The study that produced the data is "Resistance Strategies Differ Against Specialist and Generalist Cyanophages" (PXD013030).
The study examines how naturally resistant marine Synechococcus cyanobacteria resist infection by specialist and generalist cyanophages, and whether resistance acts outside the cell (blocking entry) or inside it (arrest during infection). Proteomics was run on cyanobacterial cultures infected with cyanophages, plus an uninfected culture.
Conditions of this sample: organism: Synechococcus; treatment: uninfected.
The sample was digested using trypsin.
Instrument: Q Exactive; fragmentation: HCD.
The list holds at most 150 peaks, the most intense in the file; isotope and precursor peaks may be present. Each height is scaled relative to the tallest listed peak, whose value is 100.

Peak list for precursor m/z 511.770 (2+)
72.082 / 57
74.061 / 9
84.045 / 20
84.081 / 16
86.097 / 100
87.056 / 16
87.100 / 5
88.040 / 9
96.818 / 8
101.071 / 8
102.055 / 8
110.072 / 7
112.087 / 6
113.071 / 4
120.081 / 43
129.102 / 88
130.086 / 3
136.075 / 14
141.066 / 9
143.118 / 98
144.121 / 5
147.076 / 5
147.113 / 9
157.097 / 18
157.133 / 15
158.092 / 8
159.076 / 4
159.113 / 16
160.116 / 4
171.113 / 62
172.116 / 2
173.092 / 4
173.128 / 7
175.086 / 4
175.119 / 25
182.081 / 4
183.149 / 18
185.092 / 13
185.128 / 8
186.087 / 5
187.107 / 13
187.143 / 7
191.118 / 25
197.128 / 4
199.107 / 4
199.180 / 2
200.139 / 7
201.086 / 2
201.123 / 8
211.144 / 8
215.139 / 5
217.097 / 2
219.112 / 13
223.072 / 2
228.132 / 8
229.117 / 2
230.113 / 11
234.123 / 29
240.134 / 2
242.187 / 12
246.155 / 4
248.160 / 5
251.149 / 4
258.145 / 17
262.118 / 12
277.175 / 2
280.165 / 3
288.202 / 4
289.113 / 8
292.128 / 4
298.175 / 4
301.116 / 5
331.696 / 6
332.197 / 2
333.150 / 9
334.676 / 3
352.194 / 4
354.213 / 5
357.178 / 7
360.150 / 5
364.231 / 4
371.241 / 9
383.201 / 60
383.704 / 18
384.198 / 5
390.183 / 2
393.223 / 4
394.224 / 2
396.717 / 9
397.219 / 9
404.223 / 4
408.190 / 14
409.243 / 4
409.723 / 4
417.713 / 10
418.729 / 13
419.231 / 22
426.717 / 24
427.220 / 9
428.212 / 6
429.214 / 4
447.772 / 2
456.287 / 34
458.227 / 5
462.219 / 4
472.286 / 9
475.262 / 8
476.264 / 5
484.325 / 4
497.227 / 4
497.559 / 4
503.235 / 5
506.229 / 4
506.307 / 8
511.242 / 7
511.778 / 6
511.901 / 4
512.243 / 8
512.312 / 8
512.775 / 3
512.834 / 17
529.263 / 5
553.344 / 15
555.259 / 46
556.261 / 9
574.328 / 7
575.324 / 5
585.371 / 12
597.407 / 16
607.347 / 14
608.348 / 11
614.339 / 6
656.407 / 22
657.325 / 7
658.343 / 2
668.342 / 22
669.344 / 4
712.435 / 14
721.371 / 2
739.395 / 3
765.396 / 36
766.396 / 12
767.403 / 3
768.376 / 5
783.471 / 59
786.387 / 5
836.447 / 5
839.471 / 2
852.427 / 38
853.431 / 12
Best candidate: AVSPIFC(cam)TK
Confidence: almost certain, 99%
Mods: carbamidomethylation on C7
Formula: C46H75N11O13S
Backbone bonds with an ion: 7 of 8
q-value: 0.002
Precursor neutral mass: 1021.525 Da
Stretches of unproven order: A1-V2
Peak assignments: 72.082 -> imm V; 74.061 -> imm T; 84.081 -> imm K-NH3; 86.097 -> imm L/I; 87.100 -> imm L/I isotope; 120.081 -> imm F; 129.102 -> y1-H2O; 130.086 -> y1-NH3; 143.118 -> a2; 144.121 -> a2 isotope; 147.113 -> y1; 157.097 -> int(SP-CO); 159.113 -> int(VS-CO); 160.116 -> int(VS-CO) isotope; 171.113 -> b2; 172.116 -> b2 isotope; 183.149 -> int(PI-CO); 185.092 -> int(SP); 187.107 -> int(VS); 211.144 -> int(PI); 240.134 -> b3-H2O; 248.160 -> y2; 258.145 -> b3; 280.165 -> int(SPI-H2O); 298.175 -> int(SPI); 334.676 -> y5++; 383.201 -> y6++; 383.704 -> y6++ isotope; 390.183 -> y3-H2O; 408.190 -> y3; 417.713 -> y7-H2O++; 426.717 -> y7++; 427.220 -> y7++ isotope; 555.259 -> y4; 556.261 -> y4 isotope; 668.342 -> y5; 669.344 -> y5 isotope; 765.396 -> y6; 766.396 -> y6 isotope; 767.403 -> y6 2nd isotope; 852.427 -> y7; 853.431 -> y7 isotope